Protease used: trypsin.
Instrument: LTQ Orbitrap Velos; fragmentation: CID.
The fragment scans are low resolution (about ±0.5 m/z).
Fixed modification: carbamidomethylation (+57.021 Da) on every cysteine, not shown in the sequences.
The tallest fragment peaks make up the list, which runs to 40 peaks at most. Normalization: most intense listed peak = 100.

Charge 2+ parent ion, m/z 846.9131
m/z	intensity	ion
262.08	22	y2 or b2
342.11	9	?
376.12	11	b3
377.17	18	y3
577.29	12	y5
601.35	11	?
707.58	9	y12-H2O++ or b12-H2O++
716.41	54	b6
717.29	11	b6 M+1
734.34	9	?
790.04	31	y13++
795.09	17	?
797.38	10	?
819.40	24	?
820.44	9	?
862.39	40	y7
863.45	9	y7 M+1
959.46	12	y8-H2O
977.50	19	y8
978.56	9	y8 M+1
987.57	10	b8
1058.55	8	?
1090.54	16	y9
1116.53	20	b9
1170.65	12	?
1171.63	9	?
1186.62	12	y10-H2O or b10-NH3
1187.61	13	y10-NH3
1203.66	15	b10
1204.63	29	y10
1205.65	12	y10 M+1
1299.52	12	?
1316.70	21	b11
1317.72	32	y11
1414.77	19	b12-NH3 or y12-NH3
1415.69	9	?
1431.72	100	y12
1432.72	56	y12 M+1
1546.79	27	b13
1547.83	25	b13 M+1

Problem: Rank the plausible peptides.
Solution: NFNLNLDRESIDDK
P(correct): 0.99

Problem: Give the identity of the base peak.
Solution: Ion y12 is the peak at m/z 1431.72: the last 12 residues (NLNLDRESIDDK), charge 1+.